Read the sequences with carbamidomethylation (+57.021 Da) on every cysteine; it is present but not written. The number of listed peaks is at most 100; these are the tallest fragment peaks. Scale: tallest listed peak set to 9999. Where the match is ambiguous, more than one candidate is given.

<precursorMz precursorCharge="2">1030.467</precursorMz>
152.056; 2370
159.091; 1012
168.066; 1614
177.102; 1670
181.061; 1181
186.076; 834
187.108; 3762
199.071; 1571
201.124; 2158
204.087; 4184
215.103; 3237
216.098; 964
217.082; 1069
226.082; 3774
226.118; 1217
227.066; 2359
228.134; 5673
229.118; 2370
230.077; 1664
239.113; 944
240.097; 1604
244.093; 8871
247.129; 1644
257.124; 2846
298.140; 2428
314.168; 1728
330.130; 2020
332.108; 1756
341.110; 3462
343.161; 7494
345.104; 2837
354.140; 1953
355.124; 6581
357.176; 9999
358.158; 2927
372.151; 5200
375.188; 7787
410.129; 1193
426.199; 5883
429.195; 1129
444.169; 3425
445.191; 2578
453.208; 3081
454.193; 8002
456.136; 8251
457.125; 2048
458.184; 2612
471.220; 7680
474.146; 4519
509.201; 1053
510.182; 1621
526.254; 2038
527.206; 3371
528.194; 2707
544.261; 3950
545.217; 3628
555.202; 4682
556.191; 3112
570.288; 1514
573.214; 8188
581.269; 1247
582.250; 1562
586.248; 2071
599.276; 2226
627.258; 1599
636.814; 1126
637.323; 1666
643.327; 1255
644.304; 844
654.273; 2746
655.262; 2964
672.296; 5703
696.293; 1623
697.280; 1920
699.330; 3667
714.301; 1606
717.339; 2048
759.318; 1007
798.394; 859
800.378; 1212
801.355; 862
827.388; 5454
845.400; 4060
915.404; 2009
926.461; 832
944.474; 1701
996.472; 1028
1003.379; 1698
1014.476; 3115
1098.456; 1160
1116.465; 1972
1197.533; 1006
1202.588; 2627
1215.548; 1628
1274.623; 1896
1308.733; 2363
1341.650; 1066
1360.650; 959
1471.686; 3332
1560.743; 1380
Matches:
  ENDDVVSEDLVQQDVQDL, 0.99
Calculated monoisotopic mass: 2058.9229 Da
Backbone bonds with an ion: 11 of 17
Annotated peaks:
- y2, 247.129
- y3, 375.188
- y6, 717.339
- y7, 845.400
- y8, 944.474
- b2, 244.093
- b4, 474.146
- b5, 573.214
- b6, 672.296
- b7, 759.318
- b9, 1003.379
- b10, 1116.465
- b11, 1215.548
- y2-H2O, 229.118
- y3-H2O, 357.176
- y3-NH3, 358.158
- y6-H2O, 699.330
- y7-H2O, 827.388
- y8-H2O, 926.461
- b2-H2O, 226.082
- b2-NH3, 227.066
- b3-H2O, 341.110
- b4-H2O, 456.136
- b4-NH3, 457.125
- b5-H2O, 555.202
- b5-NH3, 556.191
- b6-H2O, 654.273
- b6-NH3, 655.262
- b10-H2O, 1098.456
- b11-H2O, 1197.533
- a2, 216.098
- a5, 545.217
- internal VS, 187.108
- internal SE-H2O, 199.071
- internal DV, 215.103
- internal SE, 217.082
- internal VQ, 228.134
- internal ND, 230.077
- internal QQ, 257.124
- internal DDV, 330.130
- internal SED, 332.108
- internal QDV, 343.161
- internal NDD, 345.104
- internal QQD, 372.151
- internal DDVV, 429.195
- internal NDDV, 444.169
- internal SEDL, 445.191
- internal VQQD, 471.220

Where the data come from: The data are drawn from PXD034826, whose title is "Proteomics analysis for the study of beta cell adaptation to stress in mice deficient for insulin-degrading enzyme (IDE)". The biological material was derived from Mus musculus. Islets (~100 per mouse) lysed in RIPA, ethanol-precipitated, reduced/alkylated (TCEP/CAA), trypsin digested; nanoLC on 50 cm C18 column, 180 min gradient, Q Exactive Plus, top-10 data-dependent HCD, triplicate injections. Recorded for this sample: strain: NOD; material: pancreatic islets. Proteolysis: trypsin. Fragment peaks have been charge-reduced to 1+ wherever their charge could be determined.